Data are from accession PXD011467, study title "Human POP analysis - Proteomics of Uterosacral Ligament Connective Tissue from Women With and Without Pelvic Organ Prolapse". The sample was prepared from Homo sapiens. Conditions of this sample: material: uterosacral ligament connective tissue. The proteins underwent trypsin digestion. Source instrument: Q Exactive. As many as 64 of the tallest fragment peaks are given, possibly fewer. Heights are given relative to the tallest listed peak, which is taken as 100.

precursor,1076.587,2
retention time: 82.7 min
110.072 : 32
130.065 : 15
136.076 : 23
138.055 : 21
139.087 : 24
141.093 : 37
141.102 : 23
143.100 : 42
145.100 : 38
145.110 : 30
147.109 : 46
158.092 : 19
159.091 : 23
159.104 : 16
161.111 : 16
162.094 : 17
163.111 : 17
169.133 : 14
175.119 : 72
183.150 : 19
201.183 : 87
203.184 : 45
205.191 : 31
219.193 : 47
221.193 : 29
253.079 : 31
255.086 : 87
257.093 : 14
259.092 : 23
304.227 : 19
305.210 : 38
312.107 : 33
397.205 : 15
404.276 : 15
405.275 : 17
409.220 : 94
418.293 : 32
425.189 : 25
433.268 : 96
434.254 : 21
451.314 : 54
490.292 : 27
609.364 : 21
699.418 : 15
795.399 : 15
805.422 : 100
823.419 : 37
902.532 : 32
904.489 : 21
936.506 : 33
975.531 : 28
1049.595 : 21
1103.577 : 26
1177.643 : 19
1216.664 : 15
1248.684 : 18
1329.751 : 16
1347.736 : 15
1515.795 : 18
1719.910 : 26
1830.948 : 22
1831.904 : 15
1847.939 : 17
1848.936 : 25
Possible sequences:
1. [iTRAQ8plex]-QGFGELLQAVPLADSFR (confidence 0.99)
Mods: an iTRAQ 8-plex tag on the N-terminus; Chemical formula: C91[13C]7H154N25[15N]O28; Calculated mass: 2151.1631 Da; From protein: DNA repair nuclease/redox regulator APEX1 (APEX1, P27695); Neutral mass: 2151.159 Da; Order not shown by the fragments: G4-E5, P11-D14, S15-F16
Interpreted peaks: 158.092 [y1-NH3], 175.119 [y1], 305.210 [intact tag], 397.205 [internal-PLAD], 405.275 [a1], 409.220 [y3], 433.268 [b1], 490.292 [b2], 609.364 [a3], 805.422 [y7], 823.419 [b5], 904.489 [y8], 936.506 [b6], 975.531 [y9], 1049.595 [b7], 1103.577 [y10], 1177.643 [b8], 1216.664 [y11], 1248.684 [b9], 1329.751 [y12], 1347.736 [b10], 1515.795 [y14], 1719.910 [y16]